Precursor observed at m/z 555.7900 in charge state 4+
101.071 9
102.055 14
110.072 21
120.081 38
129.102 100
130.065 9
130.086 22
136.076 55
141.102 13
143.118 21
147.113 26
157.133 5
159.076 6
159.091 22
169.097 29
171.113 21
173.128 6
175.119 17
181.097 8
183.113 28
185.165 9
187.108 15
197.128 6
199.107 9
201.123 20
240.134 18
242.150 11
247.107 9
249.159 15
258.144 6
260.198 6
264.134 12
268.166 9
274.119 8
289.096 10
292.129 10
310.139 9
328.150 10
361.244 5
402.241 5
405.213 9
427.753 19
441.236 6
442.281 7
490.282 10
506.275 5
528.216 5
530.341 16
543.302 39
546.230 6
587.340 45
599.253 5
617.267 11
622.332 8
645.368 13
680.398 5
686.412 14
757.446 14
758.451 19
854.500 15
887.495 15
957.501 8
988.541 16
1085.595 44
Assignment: VAASC(+57.02)GAIQ(+0.98)YIPTELDQVRK
Confidence in the match: 0.65
Competing matches: VAASC(+57.02)GAIQYIPTELDQVRK at M+1 0.30
Source protein: Eukaryotic translation initiation factor 3 subunit M (EIF3M, Q7L2H7)
Position in protein: 130-149
Protein's organism: Homo sapiens
Observed mass: 2219.131 Da
Peak annotations (top candidate):
147.113,y1
530.341,y4
645.368,y5
758.451,y6
887.495,y7
988.541,y8
1085.595,y9
543.302,y9++
171.113,b2
242.150,b3
546.230,b6
617.267,b7
129.102,y1-H2O
130.086,y1-NH3
143.118,a2
289.096,C(+57.02)GA internal
310.139,PTE-H2O internal
328.150,PTE internal
441.236,IPTE internal
101.071,immonium Q
102.055,immonium E
136.076,immonium Y

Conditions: The specimen is from Homo sapiens. Conditions of this sample: material: fibroblast cells; treatment: interleukin 1-beta; extract: nuclear protein fraction; method: data-dependent LC-MS/MS, Q Exactive, label-free. Proteins were proteolysed with trypsin. Fragmentation was carried out by HCD.